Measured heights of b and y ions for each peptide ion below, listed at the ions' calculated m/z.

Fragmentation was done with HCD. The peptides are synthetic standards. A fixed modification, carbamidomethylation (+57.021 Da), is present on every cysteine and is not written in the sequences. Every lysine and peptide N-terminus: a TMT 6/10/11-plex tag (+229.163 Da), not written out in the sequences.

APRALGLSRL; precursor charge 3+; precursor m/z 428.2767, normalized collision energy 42
132.102	6	y1
277.684	31	b3^2+
288.203	3	y2
301.207	100	b1
313.203	5	b4^2+
369.745	3	b5^2+
375.235	17	y3
398.260	34	b2
454.798	11	b7^2+
488.319	5	y4
491.811	7	y9^2+
498.314	12	b8^2+
545.341	47	y5
554.361	3	b3
658.425	8	y6
729.462	9	y7
795.504	2	b6

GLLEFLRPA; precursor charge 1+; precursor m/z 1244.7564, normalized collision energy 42
187.108	11	y2
287.192	38	b1
343.209	4	y3
400.276	71	b2
456.293	2	y4
513.360	48	b3
603.361	8	y5
642.402	100	b4
789.471	36	b5
902.555	10	b6
1058.656	2	b7

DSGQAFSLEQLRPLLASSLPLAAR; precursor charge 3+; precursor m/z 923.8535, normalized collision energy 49
175.119	72	y1
246.156	11	y2
317.193	10	y3
345.197	53	b1
430.277	5	y4
432.229	19	b2
489.251	33	b3
527.330	27	y5
617.309	100	b4
640.414	6	y6
688.346	85	b5
727.446	7	y7
781.412	4	b12^2+
803.494	2	y15^2+
814.478	10	y8
835.415	37	b6
885.515	12	y9
922.447	32	b7
943.023	3	b15^2+
978.541	4	b16^2+
998.599	10	y10
1022.057	2	b17^2+
1035.531	8	b8
1065.573	2	b18^2+
1111.683	5	y11
1164.573	12	b9
1208.736	29	y12
1292.632	5	b10
1405.716	2	b11

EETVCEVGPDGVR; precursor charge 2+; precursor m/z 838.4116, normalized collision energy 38
175.119	25	y1
274.187	1	y2
331.209	100	y3
359.213	16	b1
488.255	15	b2
543.289	3	y5
589.303	14	b3
600.310	6	y6
688.371	10	b4
699.378	7	y7
828.421	2	y8
848.402	6	b5
977.445	12	b6
988.452	3	y9
1076.513	5	b7
1087.520	2	y10
1133.535	3	b8
1188.568	2	y11
1317.610	2	y12
1345.614	2	b10

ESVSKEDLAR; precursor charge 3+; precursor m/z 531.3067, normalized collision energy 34
175.119	22	y1
246.156	1	y2
359.240	35	y3
446.245	4	b2
474.267	4	y4
495.305	5	b5^2+
524.303	3	y7^2+
545.313	3	b3
559.827	9	b6^2+
573.838	3	y8^2+
617.340	100	b7^2+
673.882	22	b8^2+
709.401	32	b9^2+

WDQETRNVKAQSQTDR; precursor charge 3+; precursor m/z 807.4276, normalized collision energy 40
175.119	100	y1
290.146	7	y2
391.194	4	y3
416.250	11	b1
519.252	4	y4
523.267	5	b6^2+
531.276	49	b2
580.288	2	b7^2+
581.823	2	y8^2+
606.284	8	y5
631.357	5	y9^2+
659.335	12	b3
688.378	5	y10^2+
734.343	5	y6
766.429	4	y11^2+
788.378	15	b4
805.380	11	y7
808.451	13	b9^2+
816.953	20	y12^2+
843.970	3	b10^2+
889.425	3	b5
945.503	17	y14^2+
1045.526	7	b6
1123.582	19	b15^2+
1162.638	3	y8

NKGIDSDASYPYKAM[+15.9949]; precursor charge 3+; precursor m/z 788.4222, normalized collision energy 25
166.053	11	y1
427.736	38	y5^2+
436.292	8	b4^2+
493.805	69	b5^2+
509.267	13	y6^2+
537.321	5	b6^2+
594.348	7	y3
594.835	59	b7^2+
630.353	26	b8^2+
673.869	33	b9^2+
755.401	100	b10^2+
757.412	45	y4
854.464	56	y5
1017.528	6	y6
1064.088	7	b13^2+
1099.607	8	b14^2+
1104.560	10	y7
1175.597	8	y8

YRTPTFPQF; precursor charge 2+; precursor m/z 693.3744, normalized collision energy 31
166.086	4	y1
294.145	9	y2
391.198	72	y3
393.234	3	b1
424.745	11	b5^2+
498.279	32	b6^2+
538.266	9	y4
546.806	41	b7^2+
549.335	8	b2
610.835	100	b8^2+
650.382	6	b3
736.366	6	y6
837.414	2	y7
848.483	13	b5
993.515	5	y8
995.551	73	b6
1220.662	4	b8

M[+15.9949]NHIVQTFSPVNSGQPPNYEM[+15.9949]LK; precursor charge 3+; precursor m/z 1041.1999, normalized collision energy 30
314.657	6	b3^2+
371.199	9	b4^2+
376.276	22	y1
420.734	6	b5^2+
484.763	12	b6^2+
489.360	9	y2
535.287	6	b7^2+
570.302	12	y7^2+
608.821	6	b8^2+
618.828	100	y8^2+
628.307	16	b3
636.395	9	y3
652.337	9	b9^2+
700.863	6	b10^2+
741.392	19	b4
750.398	3	b11^2+
765.438	9	y4
807.419	3	b12^2+
840.460	16	b5
879.446	6	b14^2+
909.966	6	y14^2+
928.501	6	y5
943.475	6	b15^2+
953.483	3	y15^2+
968.518	12	b6
1042.544	3	y6
1069.566	6	b7
1139.597	16	y7
1236.650	62	y8
1303.667	19	b9
1421.730	3	y10
1499.788	3	b11
1622.805	3	y12
1885.943	6	b15

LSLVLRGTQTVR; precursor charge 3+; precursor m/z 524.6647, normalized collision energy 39
175.119	100	y1
252.150	1	y4^2+
274.187	6	y2
343.254	13	b1
375.235	8	y3
409.236	4	y7^2+
430.286	28	b2
456.316	19	b6^2+
465.778	3	y8^2+
484.826	3	b7^2+
503.294	10	y4
535.350	12	b8^2+
543.370	67	b3
571.854	3	y10^2+
599.379	34	b9^2+
604.341	8	y5
615.370	22	y11^2+
642.439	44	b4
649.903	45	b10^2+
661.363	45	y6
699.438	18	b11^2+
755.523	7	b5

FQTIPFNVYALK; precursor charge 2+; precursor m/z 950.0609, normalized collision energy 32
376.276	33	y1
377.239	20	b1
489.360	21	y2
505.297	23	b2
560.397	20	y3
590.850	2	y8^2+
606.345	59	b3
647.392	3	y9^2+
719.429	98	b4
723.460	21	y4
816.482	2	b5
822.529	7	y5
936.572	7	y6
963.550	4	b6
1077.593	7	b7
1083.640	4	y7
1176.661	9	b8
1180.693	100	y8
1293.777	8	y9
1339.725	5	b9
1394.824	8	y10
1410.762	6	b10
1522.883	7	y11
1523.846	8	b11

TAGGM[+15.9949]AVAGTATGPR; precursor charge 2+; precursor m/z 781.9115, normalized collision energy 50
175.119	65	y1
272.172	35	y2
329.193	98	y3
331.218	100	b1
402.255	45	b2
430.241	18	y4
459.276	38	b3
501.278	62	y5
516.298	89	b4
524.266	3	y11^2+
602.326	8	y6
659.347	15	y7
663.333	18	b5
730.384	15	y8
734.370	14	b6
829.453	11	y9
833.439	3	b7
900.490	28	y10

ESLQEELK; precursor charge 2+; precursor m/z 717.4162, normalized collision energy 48
359.213	98	b1
376.276	58	y1
446.245	100	b2
489.360	24	y2
559.329	38	b3
618.402	12	y3
687.387	34	b4
747.445	8	y4
816.430	26	b5
945.473	13	b6

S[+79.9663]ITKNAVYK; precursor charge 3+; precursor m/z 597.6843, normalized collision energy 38
376.276	51	y1
397.169	36	b1
484.783	13	b4^2+
539.339	100	y2
541.804	28	b5^2+
577.323	29	b6^2+
590.876	36	y6^2+
626.857	21	b7^2+
638.407	42	y3
641.400	54	y7^2+
697.942	47	y8^2+
708.389	6	b8^2+
709.445	23	y4
823.488	20	y5